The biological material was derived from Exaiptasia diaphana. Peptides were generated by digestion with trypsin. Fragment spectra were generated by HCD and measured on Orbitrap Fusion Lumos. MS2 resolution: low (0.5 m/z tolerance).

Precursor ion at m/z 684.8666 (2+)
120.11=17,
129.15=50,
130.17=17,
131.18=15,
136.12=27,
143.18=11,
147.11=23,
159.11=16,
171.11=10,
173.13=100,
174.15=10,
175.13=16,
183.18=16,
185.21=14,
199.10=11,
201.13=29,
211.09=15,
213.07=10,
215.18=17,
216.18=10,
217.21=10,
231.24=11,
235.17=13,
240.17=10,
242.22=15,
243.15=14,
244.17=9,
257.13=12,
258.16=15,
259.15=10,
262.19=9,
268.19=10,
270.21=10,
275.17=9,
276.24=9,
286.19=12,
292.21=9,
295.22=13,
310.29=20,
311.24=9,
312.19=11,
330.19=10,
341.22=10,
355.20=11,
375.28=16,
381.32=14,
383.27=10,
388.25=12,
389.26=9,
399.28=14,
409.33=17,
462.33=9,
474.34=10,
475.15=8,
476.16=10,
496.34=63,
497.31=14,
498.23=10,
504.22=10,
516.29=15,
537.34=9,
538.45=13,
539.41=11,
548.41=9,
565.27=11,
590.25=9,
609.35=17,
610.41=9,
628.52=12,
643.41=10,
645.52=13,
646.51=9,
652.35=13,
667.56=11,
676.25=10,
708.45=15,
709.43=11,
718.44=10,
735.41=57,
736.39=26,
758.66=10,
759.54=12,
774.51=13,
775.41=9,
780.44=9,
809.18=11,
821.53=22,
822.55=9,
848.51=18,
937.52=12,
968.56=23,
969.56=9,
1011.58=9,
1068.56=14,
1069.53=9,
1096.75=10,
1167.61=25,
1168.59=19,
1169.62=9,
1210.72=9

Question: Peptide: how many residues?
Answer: Residues: 14.

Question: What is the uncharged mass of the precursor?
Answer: 1367.719 Da, calculated as (m/z − 1.00728) × 2.

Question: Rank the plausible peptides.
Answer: SAGGGAFLVLPHDK [0.99]

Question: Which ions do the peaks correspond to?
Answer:
y4 496.34
y1-H2O 129.15
y8 968.56
y1 147.11
y7 821.53
imm. F 120.11
y5 609.35
b2 159.11
y6 708.45
y4 13C 497.31
y3 399.28
b5-H2O 312.19
b5 330.19
y10 1096.75
b6-H2O 383.27
y7 13C 822.55
y2 262.19
y8 13C 969.56
y12 1210.72

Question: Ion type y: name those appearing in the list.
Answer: y1, y2, y3, y4, y5, y6, y7, y8, y10 and y12.

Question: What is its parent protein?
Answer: Coronin (A0A913Y1F7), residues 53 to 66.

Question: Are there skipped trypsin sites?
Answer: Missed sites: 0.